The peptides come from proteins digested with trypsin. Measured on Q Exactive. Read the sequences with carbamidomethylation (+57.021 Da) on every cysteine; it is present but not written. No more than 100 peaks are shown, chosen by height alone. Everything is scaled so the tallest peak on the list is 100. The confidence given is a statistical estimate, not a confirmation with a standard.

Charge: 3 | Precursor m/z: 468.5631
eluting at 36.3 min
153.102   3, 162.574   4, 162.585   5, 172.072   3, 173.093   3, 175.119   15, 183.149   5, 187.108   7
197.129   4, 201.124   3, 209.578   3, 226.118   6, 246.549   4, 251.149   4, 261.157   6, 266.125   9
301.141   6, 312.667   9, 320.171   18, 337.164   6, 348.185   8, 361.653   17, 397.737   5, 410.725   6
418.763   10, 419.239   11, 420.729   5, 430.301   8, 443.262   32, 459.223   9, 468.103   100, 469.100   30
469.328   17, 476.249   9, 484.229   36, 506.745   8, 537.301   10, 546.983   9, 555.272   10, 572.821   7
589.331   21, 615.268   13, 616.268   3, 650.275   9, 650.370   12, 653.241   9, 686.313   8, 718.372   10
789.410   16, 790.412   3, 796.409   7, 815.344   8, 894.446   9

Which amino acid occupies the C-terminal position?
Lysine, K.

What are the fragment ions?
261.157 y(2), 348.185 y(3), 476.249 y(4), 589.331 y(5), 718.372 y(6), 789.410 y(7), 266.125 b(2), 337.164 b(3), 484.229 b(4), 615.268 b(5), 686.313 b(6), 815.344 b(7), 459.223 y(4)-NH3, 616.268 b(5) isotope, 790.412 y(7) isotope

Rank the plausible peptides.
1) HQAFMAELQSNK (99%)